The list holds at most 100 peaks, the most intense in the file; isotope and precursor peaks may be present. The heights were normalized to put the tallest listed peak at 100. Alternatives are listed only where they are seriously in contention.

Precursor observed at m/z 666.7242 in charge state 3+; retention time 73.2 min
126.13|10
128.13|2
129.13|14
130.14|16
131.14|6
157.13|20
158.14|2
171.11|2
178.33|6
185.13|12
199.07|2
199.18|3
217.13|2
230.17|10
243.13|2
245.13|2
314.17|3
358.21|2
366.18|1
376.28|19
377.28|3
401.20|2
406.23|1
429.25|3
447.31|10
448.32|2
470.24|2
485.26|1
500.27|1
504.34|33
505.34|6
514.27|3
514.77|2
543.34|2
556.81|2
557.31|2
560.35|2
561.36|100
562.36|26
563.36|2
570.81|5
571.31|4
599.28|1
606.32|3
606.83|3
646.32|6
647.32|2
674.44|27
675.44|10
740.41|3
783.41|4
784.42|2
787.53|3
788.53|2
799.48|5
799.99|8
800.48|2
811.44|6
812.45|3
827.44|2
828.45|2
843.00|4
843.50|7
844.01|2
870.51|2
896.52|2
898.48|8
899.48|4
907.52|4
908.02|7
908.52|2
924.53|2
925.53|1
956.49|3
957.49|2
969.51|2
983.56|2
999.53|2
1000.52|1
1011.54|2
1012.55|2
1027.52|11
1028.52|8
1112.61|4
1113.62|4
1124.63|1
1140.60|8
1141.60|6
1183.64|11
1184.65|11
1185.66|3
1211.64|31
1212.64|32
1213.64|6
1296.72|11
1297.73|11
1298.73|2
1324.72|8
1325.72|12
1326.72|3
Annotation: y1 +K(+229.16) 376.28, y2 +A 447.31, y3 +G 504.34, y4 +G 561.36, y5 +L 674.44, y6 +I 787.53, y13++ 799.48, y14++ +S 843.00, y15++ +E 907.52, b2 +AL 185.13, b3 +E 314.17, b4 +S 401.20, b7 +PER 783.41, b9 +PF 1027.52, b9++ 514.27, b10 +L 1140.60, b10++ 570.81, b11 +A 1211.64, b11++ 606.32, b12 +I 1324.72, y4-H2O 543.34, a2 157.13, a9 999.53, a10 1112.61, a11 1183.64, a12 1296.72, internal LG 171.11, internal PF-CO 217.13, internal LE 243.13, internal PF 245.13, internal PFL 358.21, internal PFLA 429.25, internal PERPFL 740.41, whole tag 230.17, reporter 126.13, reporter 128.13, reporter 129.13, reporter 130.14, reporter 131.14, a2 iso1 158.14, y1 iso1 377.28, y2 iso1 448.32, y3 iso1 505.34, b9++ iso1 514.77, y4 iso1 562.36, y4 iso2 563.36, b10++ iso1 571.31, b11++ iso1 606.83, y5 iso1 675.44, b7 iso1 784.42, y6 iso1 788.53, y14++ iso1 843.50, y14++ iso2 844.01, y15++ iso1 908.02, y15++ iso2 908.52, a9 iso1 1000.52, b9 iso1 1028.52, b10 iso1 1141.60, a11 iso1 1184.65, a11 iso2 1185.66, b11 iso1 1212.64, b11 iso2 1213.64, a12 iso1 1297.73, a12 iso2 1298.73, b12 iso1 1325.72, b12 iso2 1326.72
Interpretation: ALESPERPFLAILGGAK(+229.16), probability 99%
Molecular formula: C89[13C]4H153N22[15N]O25
Mass error: -0.2 ppm
Intensity explained: 86%
Cleavages seen: 12 of 16
Source protein: Phosphoglycerate kinase 1 (PGK1, P00558)
Position in protein: 200-216
Taxon: Homo sapiens
Observed mass: 1997.151 Da
Order taken from the database: A1-L2, P5-R7, P8-F9

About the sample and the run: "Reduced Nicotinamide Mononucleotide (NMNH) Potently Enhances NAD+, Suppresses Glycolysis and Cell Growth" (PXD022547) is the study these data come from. Sample source (organism): Homo sapiens. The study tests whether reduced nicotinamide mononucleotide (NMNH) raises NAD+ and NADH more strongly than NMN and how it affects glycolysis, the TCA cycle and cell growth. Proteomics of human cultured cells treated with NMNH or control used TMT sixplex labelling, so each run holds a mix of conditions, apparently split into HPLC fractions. Experimental condition: material: cultured cells. Digestion enzyme: trypsin. For these measurements the instrument was Orbitrap Fusion Lumos and fragmentation was done by HCD.